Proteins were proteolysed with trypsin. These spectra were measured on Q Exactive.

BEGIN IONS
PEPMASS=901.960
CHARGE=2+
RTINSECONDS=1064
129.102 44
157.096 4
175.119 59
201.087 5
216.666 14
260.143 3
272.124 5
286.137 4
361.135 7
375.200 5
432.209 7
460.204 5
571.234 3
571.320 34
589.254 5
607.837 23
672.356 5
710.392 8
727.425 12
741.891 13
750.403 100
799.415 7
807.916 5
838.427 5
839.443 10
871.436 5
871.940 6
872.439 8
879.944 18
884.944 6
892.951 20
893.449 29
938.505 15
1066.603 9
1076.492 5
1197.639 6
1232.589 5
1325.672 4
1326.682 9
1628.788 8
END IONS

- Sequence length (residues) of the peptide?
  The peptide is 16 residues long.

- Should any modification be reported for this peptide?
  No reportable modification.

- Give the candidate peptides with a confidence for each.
  TSDGVEMKVERPVAER (99%)

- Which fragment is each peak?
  [(175.12, "y1"), (375.20, "y3"), (571.32, "y5"), (727.43, "y6"), (607.84, "y10^2"), (672.36, "y11^2"), (750.40, "y13^2"), (807.92, "y14^2"), (361.14, "b4"), (460.20, "b5"), (1076.49, "b10"), (1232.59, "b11"), (1628.79, "b15"), (710.39, "y6-NH3"), (839.44, "y7-NH3"), (938.51, "y8-NH3"), (1066.60, "y9-NH3"), (1197.64, "y10-NH3"), (1326.68, "y11-NH3"), (741.89, "y13-NH3^2"), (571.23, "b6-H2O"), (432.21, "a5"), (892.95, "prec-H2O^2"), (893.45, "prec-NH3^2"), (129.10, "internal-GV-CO"), (157.10, "internal-GV"), (201.09, "internal-AE"), (260.14, "internal-MK"), (272.12, "internal-DGV"), (286.14, "internal-GVE")]

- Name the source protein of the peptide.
  E3 ubiquitin ligase complex SCF subunit (AA0117_g4096, A0A177DLI1, Alternaria alternata), residues 16 to 31.

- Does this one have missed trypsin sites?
  Missed after K8; count 1.